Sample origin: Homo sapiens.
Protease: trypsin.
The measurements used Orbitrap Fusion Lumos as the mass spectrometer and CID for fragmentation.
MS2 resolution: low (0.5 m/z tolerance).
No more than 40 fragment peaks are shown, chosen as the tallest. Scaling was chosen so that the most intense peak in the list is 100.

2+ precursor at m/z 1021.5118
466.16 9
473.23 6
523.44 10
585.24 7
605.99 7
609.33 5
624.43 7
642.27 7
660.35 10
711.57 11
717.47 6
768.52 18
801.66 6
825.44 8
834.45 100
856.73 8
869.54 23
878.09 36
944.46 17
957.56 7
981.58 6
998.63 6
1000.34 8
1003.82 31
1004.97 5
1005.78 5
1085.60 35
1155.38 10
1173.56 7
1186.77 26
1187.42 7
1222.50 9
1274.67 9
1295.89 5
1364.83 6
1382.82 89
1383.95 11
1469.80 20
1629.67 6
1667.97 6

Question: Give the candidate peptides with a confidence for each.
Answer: SAESPTSPVTSETGSTFK[TMT6plex] [high]

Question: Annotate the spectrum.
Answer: y2 (523.44) | y3 (624.43) | b7-H2O (642.27) | b7 (660.35) | y4 (711.57) | y5 (768.52) | y14++ (834.45) | y6 (869.54) | y15++ (878.09) | b10 (957.56) | y7-NH3 (981.58) | y7 (998.63) | y8 (1085.60) | b12 (1173.56) | y9 (1186.77) | b13 (1274.67) | y11-H2O (1364.83) | y11 (1382.82) | y11 isotope (1383.95) | y12 (1469.80) | y14 (1667.97)

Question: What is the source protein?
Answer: A-kinase anchor protein 12 (AKAP12, Q02952), residues 280 to 297.